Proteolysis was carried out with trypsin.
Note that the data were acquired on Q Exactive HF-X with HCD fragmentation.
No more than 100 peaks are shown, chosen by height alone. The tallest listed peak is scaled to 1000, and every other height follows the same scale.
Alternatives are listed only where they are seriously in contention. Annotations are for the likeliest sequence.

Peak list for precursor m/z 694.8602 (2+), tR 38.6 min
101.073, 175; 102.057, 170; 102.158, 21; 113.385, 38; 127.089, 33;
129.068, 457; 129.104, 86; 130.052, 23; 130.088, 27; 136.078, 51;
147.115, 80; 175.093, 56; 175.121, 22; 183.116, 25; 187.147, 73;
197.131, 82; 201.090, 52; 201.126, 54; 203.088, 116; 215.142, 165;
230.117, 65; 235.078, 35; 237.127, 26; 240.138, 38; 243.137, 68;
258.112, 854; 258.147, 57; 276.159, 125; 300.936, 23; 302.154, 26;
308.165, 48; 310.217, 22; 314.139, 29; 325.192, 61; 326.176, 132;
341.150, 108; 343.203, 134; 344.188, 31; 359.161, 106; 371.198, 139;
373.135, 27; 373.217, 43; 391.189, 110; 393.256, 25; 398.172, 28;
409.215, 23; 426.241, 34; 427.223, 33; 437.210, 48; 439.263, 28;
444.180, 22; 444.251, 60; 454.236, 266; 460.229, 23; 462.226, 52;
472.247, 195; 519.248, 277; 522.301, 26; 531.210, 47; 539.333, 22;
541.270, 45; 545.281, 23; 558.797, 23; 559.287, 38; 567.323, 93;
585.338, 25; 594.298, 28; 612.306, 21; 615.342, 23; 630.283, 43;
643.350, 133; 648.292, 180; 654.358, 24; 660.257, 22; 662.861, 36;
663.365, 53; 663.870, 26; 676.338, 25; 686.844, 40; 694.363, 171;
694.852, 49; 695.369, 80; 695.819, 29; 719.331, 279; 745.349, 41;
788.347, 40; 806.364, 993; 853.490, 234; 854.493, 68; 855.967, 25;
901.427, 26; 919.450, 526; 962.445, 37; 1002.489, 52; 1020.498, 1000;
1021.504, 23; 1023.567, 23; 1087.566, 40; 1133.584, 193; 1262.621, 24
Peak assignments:
y8: 853.490
immonium E: 102.057
y3-NH3: 343.203
y6: 643.350
b2: 203.088
y1-H2O: 129.104
y1: 147.115
y8 isotope: 854.493
a2: 175.093
prec-CH4SO++ isotope: 663.365
y10: 1087.566
prec-CH4SO++: 662.861
y1-NH3: 130.088
prec-CH4SO++ 2nd isotope: 663.870
b3: 302.154
y10-CH4SO: 1023.567
Likeliest peptide: AMVSM[+15.9949]PLPEGNVK, fairly high
Theoretical neutral mass: 1387.6840 Da; Backbone bonds with an ion: 5 of 12; From protein: UDP-N-acetylglucosamine 1-carboxyvinyltransferase (murAB, A0A1D2LBL5); Organism: Brochothrix thermosphacta; Order not fixed by the main ion series: A1-M2, S4-M5, P6-L7, P8-V12
Probably mixed in: GAEITISAEGADEK, 2+, precursor 695.85. Ions: b2 129.068, b3 258.112, y2 276.159, b4 371.198, y3 391.189, y4 462.226, b5 472.247, y5 519.248, y6 648.292, y7 719.331, y8 806.364, y9 919.450, y10 1020.498, y11 1133.584, y12 1262.621